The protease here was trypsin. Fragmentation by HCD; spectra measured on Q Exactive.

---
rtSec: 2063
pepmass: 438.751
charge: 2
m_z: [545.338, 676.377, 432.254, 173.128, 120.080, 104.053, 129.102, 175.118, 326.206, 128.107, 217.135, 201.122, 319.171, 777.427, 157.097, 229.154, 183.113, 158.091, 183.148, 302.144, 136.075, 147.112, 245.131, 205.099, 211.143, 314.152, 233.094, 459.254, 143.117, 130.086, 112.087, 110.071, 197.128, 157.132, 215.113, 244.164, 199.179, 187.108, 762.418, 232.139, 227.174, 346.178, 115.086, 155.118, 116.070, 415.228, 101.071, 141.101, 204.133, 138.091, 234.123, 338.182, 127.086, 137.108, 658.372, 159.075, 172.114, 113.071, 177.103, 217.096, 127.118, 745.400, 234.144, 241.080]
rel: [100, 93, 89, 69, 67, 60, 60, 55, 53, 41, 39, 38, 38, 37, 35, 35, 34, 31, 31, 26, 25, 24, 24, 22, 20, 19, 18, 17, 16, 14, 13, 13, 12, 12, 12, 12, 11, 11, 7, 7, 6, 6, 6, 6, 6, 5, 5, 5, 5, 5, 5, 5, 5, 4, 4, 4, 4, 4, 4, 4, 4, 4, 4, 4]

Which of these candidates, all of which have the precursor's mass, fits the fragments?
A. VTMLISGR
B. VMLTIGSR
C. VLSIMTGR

It's A: VTMLISGR. The counts of b and y ions that match are 8 for A, 4 for B and 3 for C.

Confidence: 0.99
Fragment matches:
imm. M: 104.053
imm. R-NH3: 112.087
y1-NH3: 158.091
a2: 173.128
y1: 175.118
b2-H2O: 183.113
int LI-CO: 199.179
b2: 201.122
int TM-CO: 205.099
y2-NH3: 215.113
int ML-CO: 217.135
int LI: 227.174
y2: 232.139
int TM: 233.094
int ML: 245.131
y3-NH3: 302.144
b3-H2O: 314.152
y3: 319.171
int TML: 346.178
y4-NH3: 415.228
y4: 432.254
y5: 545.338
y6-H2O: 658.372
y6: 676.377
y7: 777.427